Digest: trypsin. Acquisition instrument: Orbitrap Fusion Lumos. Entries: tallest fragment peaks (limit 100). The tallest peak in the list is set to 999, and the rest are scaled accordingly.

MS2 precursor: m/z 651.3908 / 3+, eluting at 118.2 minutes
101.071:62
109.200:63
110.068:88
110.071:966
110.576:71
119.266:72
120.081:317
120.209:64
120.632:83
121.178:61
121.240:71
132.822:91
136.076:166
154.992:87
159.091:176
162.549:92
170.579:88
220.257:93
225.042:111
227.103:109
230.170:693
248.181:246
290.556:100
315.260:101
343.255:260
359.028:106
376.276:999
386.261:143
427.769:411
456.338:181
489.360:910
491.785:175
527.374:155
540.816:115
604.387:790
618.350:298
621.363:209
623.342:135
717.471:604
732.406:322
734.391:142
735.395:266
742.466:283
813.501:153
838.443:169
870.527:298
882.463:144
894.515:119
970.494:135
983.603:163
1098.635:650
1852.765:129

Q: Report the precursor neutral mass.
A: The expression (m/z − 1.00728) × 3 evaluates to 1951.151 Da.

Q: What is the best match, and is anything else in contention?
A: [TMT6plex]-IIASAGAGLDHLDLK[TMT6plex] [near certain]

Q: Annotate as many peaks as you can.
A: y1 at 376.276, Imm-H at 110.071, y2 at 489.360, y3 at 604.387, tag ion at 230.170, b10 at 1098.635, y4 at 717.471, y5^2 at 427.769, b13^2 at 732.406, b11^2 at 618.350, b8 at 870.527, b6 at 742.466, b1 at 343.255, b2 at 456.338, b9 at 983.603, b3 at 527.374, b7 at 813.501, a1 at 315.260

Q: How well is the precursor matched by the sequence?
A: m/z calculated: 651.3909. Resulting error: -0.1 ppm.

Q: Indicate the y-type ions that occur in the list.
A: y1, y2, y3, y4 and y5.